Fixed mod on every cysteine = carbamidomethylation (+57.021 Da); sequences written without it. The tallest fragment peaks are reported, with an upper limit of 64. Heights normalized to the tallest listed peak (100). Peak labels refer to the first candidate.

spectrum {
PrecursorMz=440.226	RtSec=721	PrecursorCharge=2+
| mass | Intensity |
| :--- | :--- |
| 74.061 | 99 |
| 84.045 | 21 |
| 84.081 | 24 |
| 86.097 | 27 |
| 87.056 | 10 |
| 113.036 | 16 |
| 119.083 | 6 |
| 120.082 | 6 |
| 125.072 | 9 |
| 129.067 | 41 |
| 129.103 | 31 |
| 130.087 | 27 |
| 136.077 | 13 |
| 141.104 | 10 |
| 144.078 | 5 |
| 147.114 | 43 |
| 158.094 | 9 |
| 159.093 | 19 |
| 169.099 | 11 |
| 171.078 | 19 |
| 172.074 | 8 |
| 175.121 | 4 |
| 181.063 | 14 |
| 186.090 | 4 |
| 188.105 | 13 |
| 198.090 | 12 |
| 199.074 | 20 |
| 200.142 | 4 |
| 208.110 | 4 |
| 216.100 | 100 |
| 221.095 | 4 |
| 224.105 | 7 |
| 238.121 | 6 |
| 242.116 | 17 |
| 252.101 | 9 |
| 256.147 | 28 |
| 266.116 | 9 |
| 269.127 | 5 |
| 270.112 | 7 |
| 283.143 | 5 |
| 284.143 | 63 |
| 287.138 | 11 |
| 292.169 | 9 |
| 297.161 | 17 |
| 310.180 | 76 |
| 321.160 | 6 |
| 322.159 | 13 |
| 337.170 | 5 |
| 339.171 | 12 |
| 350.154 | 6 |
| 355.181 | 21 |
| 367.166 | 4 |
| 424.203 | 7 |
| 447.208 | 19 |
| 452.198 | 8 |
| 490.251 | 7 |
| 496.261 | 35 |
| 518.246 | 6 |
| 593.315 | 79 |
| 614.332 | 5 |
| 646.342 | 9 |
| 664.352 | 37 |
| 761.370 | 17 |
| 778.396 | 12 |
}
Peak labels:
147.114: y1 +K
310.180: y2 +Y
496.261: y3 +W
593.315: y4 +P
297.161: y4^2+
664.352: y5 +A
778.396: y6 +N
216.100: b2 +TN
287.138: b3 +A
129.103: y1-18
130.087: y1-17
292.169: y2-18
761.370: y6-17
198.090: b2-18
199.074: b2-17
269.127: b3-18
270.112: b3-17
367.166: b4-17
74.061: a1
188.105: a2
141.104: internal AP-28
158.094: internal NA-28
169.099: internal AP
186.090: internal NA
256.147: internal PW-28
283.143: internal NAP
284.143: internal PW
322.159: internal WY-28
350.154: internal WY
355.181: internal APW
447.208: internal PWY
518.246: internal APWY
84.081: immonium K-17
87.056: immonium N
136.077: immonium Y
159.093: immonium W
Top candidate: TNAPWYK
Posterior probability: 99%
Elemental formula: C42H58N10O11; Calculated monoisotopic mass: 878.4287 Da; Explained intensity: 76%; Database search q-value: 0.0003; Protein match: Elongation factor 1-alpha (TEF1, P02994); Residues: 204-210; Precursor neutral mass: 878.437 Da; Specificity: one end was not made by the enzyme

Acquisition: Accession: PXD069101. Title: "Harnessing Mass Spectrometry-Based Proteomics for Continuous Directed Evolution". The analysed material came from Saccharomyces cerevisiae. Sample details: method: nano C18 LC, Orbitrap Fusion DDA, label-free. The sample was digested using trypsin. Fragmentation type: HCD.